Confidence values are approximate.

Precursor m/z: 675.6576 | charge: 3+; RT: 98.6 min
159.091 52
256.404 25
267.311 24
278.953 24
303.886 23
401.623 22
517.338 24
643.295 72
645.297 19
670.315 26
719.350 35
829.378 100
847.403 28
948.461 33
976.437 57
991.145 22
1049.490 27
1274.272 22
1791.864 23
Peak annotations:
159.091 immonium W
643.295 b5
645.297 b10-NH3++
719.350 y6
829.378 b6
847.403 y7
948.461 y8
976.437 b7
1049.490 y9
Best match: REVEEWFTTQSEELNK - fairly confident
Elemental formula: C88H133N23O32
Matched intensity: 64%
Cleavages seen: 6 of 15
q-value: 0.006
Protein: Keratin, type I cuticular Ha4 (Krt34, Q9D646)
Protein positions: 241-256
Precursor neutral mass: 2023.951 Da
Stretches of unproven order: R1-E5, S11-K16

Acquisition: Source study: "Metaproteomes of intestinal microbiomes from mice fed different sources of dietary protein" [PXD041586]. Conditions of this sample: strain: C57BL/6J; material: feces; treatment: 20% casein protein diet. Proteins were subjected to digestion with trypsin. Instrument = Q Exactive HF; fragmentation = HCD.